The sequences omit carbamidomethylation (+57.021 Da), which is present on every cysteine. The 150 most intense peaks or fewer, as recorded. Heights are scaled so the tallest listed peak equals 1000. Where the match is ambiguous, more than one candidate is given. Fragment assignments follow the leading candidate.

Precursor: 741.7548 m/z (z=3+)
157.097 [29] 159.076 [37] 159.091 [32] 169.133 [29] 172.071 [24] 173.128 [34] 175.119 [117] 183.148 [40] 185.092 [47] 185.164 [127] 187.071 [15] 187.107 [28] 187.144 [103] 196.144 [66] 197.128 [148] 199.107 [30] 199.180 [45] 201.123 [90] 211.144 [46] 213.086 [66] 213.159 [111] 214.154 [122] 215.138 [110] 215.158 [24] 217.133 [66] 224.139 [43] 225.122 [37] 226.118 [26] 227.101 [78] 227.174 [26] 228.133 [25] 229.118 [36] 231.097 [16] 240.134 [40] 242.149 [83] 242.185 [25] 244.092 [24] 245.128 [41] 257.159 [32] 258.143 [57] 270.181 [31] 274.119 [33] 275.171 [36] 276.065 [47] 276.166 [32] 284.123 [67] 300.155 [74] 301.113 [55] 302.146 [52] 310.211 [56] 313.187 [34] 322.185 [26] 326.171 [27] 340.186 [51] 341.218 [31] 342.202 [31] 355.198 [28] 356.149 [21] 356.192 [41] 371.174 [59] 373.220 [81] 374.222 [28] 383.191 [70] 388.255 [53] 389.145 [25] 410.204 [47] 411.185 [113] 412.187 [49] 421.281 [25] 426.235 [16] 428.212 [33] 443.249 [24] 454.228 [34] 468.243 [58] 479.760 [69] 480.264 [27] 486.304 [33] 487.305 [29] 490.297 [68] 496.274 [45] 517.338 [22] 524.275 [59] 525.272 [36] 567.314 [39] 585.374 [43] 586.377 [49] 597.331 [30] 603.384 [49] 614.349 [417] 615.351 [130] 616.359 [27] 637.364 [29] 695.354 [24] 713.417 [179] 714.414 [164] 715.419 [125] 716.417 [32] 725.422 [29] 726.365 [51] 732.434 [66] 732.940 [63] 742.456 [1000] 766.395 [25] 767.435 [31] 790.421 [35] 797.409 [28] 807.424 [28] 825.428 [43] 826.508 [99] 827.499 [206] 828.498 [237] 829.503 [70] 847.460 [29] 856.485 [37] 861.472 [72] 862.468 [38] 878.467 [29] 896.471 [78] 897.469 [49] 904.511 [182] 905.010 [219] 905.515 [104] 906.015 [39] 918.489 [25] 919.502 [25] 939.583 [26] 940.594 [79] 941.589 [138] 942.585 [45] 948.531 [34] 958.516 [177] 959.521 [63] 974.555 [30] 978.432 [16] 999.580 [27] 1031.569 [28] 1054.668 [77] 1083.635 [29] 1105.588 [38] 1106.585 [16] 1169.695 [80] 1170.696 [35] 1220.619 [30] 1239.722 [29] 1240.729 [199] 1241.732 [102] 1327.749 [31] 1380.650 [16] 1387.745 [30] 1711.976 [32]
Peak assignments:
275.171: y2 +QK
388.255: y3 +L
614.349: y5 +PE
713.417: y6 +V
826.508: y7 +L
939.583: y8 +L
1083.635: y10 +GS
1327.749: y12 +PF
213.159: b2 +LV
342.202: b3 +E
443.249: b4 +T
726.365: b7 +PDA
825.428: b8 +V
896.471: b9 +A
257.159: y2-18
258.143: y2-17
807.424: b8-18
878.467: b9-18
185.164: a2
242.149: internal AVA
284.123: internal PDA
310.211: internal LVP
326.171: internal VPE
340.186: internal PEL
383.191: internal PDAV
454.228: internal PDAVA
468.243: internal PELQ
615.351: internal PFGSLL
616.359: internal PFGSLL M+1
714.414: y6 M+1
715.419: y6 M+2
716.417: y6 M+3
897.469: b9 M+1
ID: LVETPDAVAPFGSLLVPELQK
Est. probability: 0.90
Modified residues: none | Calculated mass: 2222.2198 Da | Backbone bonds with an ion: 13 of 20 | From protein: TOG domain-containing protein (PHATRDRAFT_44942, B7FW69) | Location: 415-435 | Organism: Phaeodactylum tricornutum | Order not shown by the fragments: L1-V2, P5-A7, P10-F11, G12-S13, P17-E18, Q20-K21

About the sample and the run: Sample organism: Phaeodactylum tricornutum. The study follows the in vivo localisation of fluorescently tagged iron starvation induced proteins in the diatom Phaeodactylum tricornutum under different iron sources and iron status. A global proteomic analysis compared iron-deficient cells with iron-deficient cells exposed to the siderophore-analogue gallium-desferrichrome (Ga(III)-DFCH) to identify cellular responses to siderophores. Recorded for this sample: material: cells. The protease used was trypsin. The data come from Q Exactive Plus.